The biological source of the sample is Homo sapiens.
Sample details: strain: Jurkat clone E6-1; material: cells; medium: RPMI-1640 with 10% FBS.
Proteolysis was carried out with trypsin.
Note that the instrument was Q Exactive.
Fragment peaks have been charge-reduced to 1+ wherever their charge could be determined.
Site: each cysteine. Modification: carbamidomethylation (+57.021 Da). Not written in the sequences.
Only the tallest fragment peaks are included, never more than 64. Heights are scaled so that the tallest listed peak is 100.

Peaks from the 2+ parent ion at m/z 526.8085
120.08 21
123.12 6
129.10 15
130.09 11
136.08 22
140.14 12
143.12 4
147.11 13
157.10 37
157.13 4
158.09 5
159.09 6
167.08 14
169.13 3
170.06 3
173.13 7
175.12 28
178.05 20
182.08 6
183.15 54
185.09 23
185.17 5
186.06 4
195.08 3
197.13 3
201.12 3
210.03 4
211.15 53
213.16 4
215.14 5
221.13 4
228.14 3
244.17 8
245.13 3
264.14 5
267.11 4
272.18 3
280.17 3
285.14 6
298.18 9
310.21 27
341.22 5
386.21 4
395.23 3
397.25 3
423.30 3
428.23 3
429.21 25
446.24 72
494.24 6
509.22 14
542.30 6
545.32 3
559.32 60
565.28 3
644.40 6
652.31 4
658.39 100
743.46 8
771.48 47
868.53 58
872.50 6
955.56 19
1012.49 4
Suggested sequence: PSPLVLPSSR
Certainty: 0.99
Alternative assignments: none found
Elemental formula: C47H81N13O14
Calculated mass: 1051.6026 Da
Precursor mass error: -0.1 ppm
Bond coverage: 7 of 9
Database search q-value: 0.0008
From protein: USP6 N-terminal-like protein (USP6NL, Q92738)
Location: 688-697
Residues the ladder does not order: P7-S9
Peak assignments: 157.10 = a2, 158.09 = y1-NH3, 167.08 = b2-H2O, 175.12 = y1, 183.15 = int(PL-CO), 185.09 = b2, 185.17 = int(LV-CO), 211.15 = int(PL), 213.16 = int(LV), 245.13 = y2-NH3, 264.14 = b3-H2O, 280.17 = y5^2, 298.18 = int(SPL), 310.21 = int(PLV), 395.23 = b4, 397.25 = int(SPLV), 423.30 = int(PLVL), 428.23 = y4-H2O, 429.21 = y4-NH3, 446.24 = y4, 542.30 = y5-NH3, 559.32 = y5, 658.39 = y6, 771.48 = y7, 868.53 = y8, 955.56 = y9